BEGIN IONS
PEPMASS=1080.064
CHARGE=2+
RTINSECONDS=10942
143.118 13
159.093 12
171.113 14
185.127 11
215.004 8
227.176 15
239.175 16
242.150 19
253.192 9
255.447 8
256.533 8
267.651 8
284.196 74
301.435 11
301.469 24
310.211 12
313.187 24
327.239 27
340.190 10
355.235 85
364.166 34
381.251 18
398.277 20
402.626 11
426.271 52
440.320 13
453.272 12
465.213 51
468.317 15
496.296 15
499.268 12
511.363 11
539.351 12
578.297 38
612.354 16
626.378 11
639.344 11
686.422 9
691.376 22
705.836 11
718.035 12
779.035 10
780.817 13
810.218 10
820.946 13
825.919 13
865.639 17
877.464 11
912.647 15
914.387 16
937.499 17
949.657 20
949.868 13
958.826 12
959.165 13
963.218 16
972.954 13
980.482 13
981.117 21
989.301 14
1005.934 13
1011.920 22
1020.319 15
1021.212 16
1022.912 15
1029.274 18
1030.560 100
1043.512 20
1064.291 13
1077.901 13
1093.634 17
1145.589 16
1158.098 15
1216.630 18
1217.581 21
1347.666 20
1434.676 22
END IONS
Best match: GILAIAWSMADPELLLTC[Carbamidomethyl]GK, firm
Monoisotopic mass: 2158.1166 Da
Explained intensity: 40%
Bonds covered: 13 of 19
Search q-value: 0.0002
Observed mass: 2158.113 Da
Stretches of unproven order: G1-I2, W7-S8, P12-L14, C18-K20
Identified fragments:
- 143.118: a2
- 159.093: W immonium
- 171.113: b2
- 284.196: b3
- 327.239: a4
- 355.235: b4
- 364.166: y3
- 440.320: a5
- 453.272: internal-PELL
- 465.213: y4
- 468.317: b5
- 511.363: a6
- 539.351: b6
- 578.297: y5
- 691.376: y6
- 1030.560: y9
- 1145.589: y10
- 1216.630: y11
- 1347.666: y12

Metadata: The sample was sourced from Sus scrofa domesticus. The sample was digested using trypsin. Instrument used: Q Exactive HF. Fragmentation used: HCD.